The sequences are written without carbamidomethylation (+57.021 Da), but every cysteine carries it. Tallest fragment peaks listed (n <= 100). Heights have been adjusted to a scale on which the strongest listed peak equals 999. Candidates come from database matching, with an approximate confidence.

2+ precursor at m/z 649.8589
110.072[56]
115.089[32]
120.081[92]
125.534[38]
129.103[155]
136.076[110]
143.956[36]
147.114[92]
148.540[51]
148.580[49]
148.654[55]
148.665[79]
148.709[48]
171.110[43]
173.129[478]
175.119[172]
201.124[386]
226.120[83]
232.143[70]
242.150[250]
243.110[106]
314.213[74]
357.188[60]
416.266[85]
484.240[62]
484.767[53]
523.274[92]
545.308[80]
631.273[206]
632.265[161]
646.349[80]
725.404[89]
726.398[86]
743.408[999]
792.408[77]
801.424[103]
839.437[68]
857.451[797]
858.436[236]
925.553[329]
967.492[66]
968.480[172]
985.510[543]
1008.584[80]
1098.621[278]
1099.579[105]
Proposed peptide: SIIQNPTELQR (confidence 0.99)
PTMs: none; Chemical formula: C55H95N17O19; Precursor mass error: +3.3 ppm; Intensity explained: 60%; Cleavages seen: 8 of 10; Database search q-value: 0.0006; Observed mass: 1297.703 Da; Residues whose order the peaks leave open: S1-I2, L9-Q10
Assigned peaks: 173.13 [a2]; 175.12 [y1]; 201.12 [b2]; 242.15 [int. IQ]; 243.11 [int. QN]; 314.21 [b3]; 416.27 [y3]; 545.31 [y4]; 646.35 [y5]; 725.40 [y6-H2O]; 743.41 [y6]; 839.44 [y7-H2O]; 857.45 [y7]; 967.49 [y8-H2O]; 968.48 [y8-NH3]; 985.51 [y8]

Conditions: Trophosome proteins extracted, separated by SDS-PAGE, in-gel trypsin digested; LC-MS/MS on LTQ Orbitrap; Mascot search against host and symbiont databases, emPAI quantitation. The sample: organism: Paraescarpia echinospica with endosymbiont; material: trophosome; setting: deep-sea cold seep. enzyme=trypsin. MS instrument: LTQ Orbitrap.